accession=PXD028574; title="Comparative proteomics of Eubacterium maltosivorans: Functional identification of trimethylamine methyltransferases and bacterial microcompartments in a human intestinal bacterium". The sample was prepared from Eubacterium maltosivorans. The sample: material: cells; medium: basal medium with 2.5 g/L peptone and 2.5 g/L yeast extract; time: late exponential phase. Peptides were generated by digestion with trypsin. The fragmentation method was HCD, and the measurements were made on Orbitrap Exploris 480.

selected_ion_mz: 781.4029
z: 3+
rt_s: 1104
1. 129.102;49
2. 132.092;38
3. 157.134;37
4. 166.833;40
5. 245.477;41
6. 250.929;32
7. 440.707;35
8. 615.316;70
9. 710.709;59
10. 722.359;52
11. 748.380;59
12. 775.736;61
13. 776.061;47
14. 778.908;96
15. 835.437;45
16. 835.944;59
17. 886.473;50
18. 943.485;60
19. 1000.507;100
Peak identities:
| m/z | ion |
|---|---|
| 615.316 | y11++ |
| 722.359 | y13++ +VD |
| 778.908 | y14++ +I |
| 835.437 | y15++ +I |
| 1000.507 | y18++ +DNT |
| 748.380 | y20+++ +DK |
| 775.736 | precursor-NH3+++ |
| 835.944 | y15++ isotope |
ID: VDKDNTIIVDGQGDRAIVEER
Confidence: high
Mods: none; Elemental formula: C97H164N30O37; Mass error: -0.2 ppm; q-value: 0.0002; Residues whose order the peaks leave open: D2-K3, D4-T6, V9-D10, G11-R21